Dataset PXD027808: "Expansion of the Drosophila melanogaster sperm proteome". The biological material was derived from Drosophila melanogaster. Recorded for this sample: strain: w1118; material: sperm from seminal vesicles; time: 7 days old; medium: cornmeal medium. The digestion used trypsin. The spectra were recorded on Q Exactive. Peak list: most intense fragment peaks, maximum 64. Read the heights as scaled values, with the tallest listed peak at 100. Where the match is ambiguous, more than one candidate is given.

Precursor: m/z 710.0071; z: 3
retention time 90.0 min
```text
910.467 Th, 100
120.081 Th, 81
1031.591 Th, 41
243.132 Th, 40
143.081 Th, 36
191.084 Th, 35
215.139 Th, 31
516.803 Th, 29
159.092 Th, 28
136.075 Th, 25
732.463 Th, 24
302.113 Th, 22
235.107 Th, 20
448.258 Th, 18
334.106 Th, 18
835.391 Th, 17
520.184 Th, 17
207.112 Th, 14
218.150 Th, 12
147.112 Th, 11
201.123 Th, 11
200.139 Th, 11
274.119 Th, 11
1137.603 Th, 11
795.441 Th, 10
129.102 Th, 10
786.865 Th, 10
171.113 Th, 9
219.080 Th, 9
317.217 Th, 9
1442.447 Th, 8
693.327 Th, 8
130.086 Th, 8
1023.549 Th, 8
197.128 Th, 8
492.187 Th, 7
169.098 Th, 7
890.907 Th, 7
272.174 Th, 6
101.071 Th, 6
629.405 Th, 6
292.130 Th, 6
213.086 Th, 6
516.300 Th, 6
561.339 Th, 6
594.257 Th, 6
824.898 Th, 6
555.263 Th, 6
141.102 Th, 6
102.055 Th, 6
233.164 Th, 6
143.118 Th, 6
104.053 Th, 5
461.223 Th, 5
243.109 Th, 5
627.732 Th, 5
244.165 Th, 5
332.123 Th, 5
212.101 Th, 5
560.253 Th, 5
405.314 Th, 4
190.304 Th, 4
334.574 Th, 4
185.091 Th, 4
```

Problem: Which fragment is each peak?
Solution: 147.112 y1, 218.150 y2, 317.217 y3, 448.258 y4, 561.339 y5, 795.441 y7, 910.467 y8, 1023.549 y9, 1137.603 y10, 219.080 b2, 334.106 b3, 520.184 b4, 129.102 y1-18, 130.086 y1-17, 200.139 y2-18, 201.123 y2-17, 191.084 a2, 492.187 a4, 143.118 internal VA-28, 171.113 internal VA, 207.112 internal SF-28, 215.139 internal IE-28, 235.107 internal SF, 243.109 internal QN, 243.132 internal IE, 274.119 internal DW-28, 302.113 internal DW, 101.071 Imm-Q, 102.055 Imm-E, 104.053 Imm-M, 120.081 Imm-F, 159.092 Imm-W

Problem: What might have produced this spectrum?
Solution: SMDWIETQNLN(deam)SFLMVAK
Estimated probability: 0.99

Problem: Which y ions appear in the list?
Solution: y1, y2, y3, y4, y5, y7, y8, y9 and y10.

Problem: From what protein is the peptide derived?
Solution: Cytosol aminopeptidase (S-Lap8, Q7K5K9), residues 251 to 268.